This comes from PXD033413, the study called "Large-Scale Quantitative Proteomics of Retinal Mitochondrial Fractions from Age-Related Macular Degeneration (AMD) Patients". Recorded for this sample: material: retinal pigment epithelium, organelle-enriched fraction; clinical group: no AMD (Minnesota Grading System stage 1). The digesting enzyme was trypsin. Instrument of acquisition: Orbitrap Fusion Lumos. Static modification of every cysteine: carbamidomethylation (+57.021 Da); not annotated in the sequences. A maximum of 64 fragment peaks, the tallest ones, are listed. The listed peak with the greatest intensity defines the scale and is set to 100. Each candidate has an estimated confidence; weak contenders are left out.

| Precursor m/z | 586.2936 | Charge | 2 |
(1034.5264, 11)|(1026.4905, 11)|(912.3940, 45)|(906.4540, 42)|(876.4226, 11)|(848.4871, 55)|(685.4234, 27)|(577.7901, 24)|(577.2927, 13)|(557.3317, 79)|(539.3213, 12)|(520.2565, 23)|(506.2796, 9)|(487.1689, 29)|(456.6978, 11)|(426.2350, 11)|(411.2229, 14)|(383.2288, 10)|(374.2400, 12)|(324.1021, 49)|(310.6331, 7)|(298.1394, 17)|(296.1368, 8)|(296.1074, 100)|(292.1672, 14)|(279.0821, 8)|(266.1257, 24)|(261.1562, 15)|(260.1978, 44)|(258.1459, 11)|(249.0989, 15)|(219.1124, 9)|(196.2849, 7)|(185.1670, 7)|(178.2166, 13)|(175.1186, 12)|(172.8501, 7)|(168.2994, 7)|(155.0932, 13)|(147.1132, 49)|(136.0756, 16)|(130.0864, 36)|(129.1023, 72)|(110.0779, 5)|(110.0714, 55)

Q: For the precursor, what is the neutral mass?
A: M = (m/z − 1.00728) × 2 = 1170.573 Da.

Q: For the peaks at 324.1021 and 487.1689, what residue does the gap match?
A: Taking the difference yields 163.0668, in agreement with tyrosine (Y), residue mass 163.0633.

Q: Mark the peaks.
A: y1 +K (147.11); y2 +I (260.20); y5 +PAE (557.33); y6 +K (685.42); y7 +Y (848.49); y8++ +Y (506.28); b2 +CY (324.10); b3 +Y (487.17); b7 (912.39); b7++ (456.70); y1-H2O (129.10); y1-NH3 (130.09); y5-H2O (539.32); a2 (296.11); prec-H2O++ (577.29); int(YK) (292.17); int(PAE) (298.14); int(PAEI) (411.22); int(KPAE) (426.24); imm. Y (136.08)

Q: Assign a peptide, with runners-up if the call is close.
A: CYYKPAEIK - 0.99

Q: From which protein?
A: Phosphorylase b kinase regulatory subunit beta (PHKB, Q93100), residues 348 to 356.

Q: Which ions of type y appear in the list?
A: y1, y2, y5, y6, y7 and y8.